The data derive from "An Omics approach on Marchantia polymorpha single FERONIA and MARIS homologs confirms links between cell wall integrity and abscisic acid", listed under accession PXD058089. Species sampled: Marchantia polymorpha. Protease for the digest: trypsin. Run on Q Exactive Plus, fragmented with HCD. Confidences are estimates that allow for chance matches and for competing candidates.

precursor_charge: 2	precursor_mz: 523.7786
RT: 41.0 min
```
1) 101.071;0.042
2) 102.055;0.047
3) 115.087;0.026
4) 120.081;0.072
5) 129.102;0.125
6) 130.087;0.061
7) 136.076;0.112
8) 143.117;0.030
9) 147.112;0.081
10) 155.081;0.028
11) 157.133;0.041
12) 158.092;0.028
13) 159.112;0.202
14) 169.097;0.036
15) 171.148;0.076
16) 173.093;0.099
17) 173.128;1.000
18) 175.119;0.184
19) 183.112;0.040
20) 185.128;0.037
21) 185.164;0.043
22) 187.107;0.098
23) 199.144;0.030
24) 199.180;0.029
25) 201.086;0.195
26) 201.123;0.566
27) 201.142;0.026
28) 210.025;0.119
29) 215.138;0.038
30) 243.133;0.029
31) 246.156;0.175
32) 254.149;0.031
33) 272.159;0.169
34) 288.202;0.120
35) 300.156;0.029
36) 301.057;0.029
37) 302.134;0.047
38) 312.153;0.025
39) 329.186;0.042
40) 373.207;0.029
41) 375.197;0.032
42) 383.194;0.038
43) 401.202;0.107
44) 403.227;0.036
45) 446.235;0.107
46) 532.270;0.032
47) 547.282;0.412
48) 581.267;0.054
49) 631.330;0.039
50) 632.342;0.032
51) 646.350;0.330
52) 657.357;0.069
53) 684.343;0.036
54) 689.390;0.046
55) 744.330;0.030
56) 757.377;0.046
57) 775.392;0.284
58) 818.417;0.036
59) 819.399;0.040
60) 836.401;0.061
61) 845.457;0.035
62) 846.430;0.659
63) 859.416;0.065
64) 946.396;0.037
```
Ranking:
  SLAEVTAEAR - 0.99
Modified residues: none; Formula: C43H75N13O17; Calculated mass: 1045.5404 Da; Intensity explained: 69%; Bond coverage: 8 of 9; Protein match: 3,4-dihydroxy-2-butanone kinase (AXG93_3415s1380, A0A176WEB1); Position in protein: 177-186; Measured neutral mass: 1045.543 Da; Termini: one end was not made by the enzyme; Residues whose order the peaks leave open: S1-L2
Matched peaks: imm E at 102.055 | internal-TA-H2O at 155.081 | internal-LA-CO at 157.133 | y1-NH3 at 158.092 | internal-TA at 173.093 | a2 at 173.128 | y1 at 175.119 | b2-H2O at 183.112 | internal-LA at 185.128 | internal-AE at 201.086 | b2 at 201.123 | y2 at 246.156 | b3-H2O at 254.149 | b3 at 272.159 | internal-AEV at 300.156 | internal-TAE at 302.134 | a4 at 373.207 | y3 at 375.197 | b4-H2O at 383.194 | b4 at 401.202 | y4 at 446.235 | y5 at 547.282 | y6 at 646.350 | y7-H2O at 757.377 | y7 at 775.392 | y8 at 846.430